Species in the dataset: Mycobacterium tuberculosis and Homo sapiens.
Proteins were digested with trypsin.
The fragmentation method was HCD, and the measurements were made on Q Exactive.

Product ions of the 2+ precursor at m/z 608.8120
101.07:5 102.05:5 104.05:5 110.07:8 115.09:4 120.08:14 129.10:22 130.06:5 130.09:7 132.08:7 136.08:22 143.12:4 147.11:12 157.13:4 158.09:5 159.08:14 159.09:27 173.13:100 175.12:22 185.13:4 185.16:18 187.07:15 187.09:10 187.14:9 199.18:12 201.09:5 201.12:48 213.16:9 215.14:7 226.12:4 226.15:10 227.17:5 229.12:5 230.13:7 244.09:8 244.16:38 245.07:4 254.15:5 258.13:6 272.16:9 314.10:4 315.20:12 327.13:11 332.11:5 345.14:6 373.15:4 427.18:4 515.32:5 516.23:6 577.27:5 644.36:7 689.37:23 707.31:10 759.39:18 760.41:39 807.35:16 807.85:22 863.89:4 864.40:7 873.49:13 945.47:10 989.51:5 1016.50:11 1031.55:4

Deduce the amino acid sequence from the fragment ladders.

Precursor m/z 608.8120 at 2+ works out to 1215.609 Da neutral mass.

y-ion ladder, read starting at the C-terminus, from H2O plus a proton (19.018):
y1 147.11: +128.09 = K
y2 244.16: +97.05 = P
y3 315.20: +71.04 = A
y5 515.32: +200.12 = possibly L/I + S, or T + V
y6 644.36: +129.04 = E
y7 759.39: +115.03 = D
y8 945.47: +186.08 = W
y9 1016.50: +71.03 = A
Final y -> MH+: 200.12 = possibly L/I + S, or T + V

From a start of one proton (1.007), the b ions read from the N-terminal end:
b2 201.12: +200.11 = possibly L/I + S, or T + V
b3 272.16: +71.04 = A

That gives [gap 200.11]AWDE[gap 200.12]APK; these steps do not settle the rest.

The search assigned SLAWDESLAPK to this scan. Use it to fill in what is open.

SL weighs 200.116, for the gap of 200.11.
SL weighs 200.116, for the gap of 200.12.
The whole peptide comes to 1215.614 Da, against 1215.609 measured.

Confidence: 99%
Explained peaks: E immonium = 102.05; y1-H2O = 129.10; y1-NH3 = 130.09; y1 = 147.11; W immonium = 159.09; a2 = 173.13; b2 = 201.12; y2-H2O = 226.15; y2 = 244.16; b3-H2O = 254.15; b3 = 272.16; internal DES-H2O = 314.10; y3 = 315.20; internal DES = 332.11; internal AWD = 373.15; y5 = 515.32; y6 = 644.36; y7 = 759.39; y8 = 945.47; y9 = 1016.50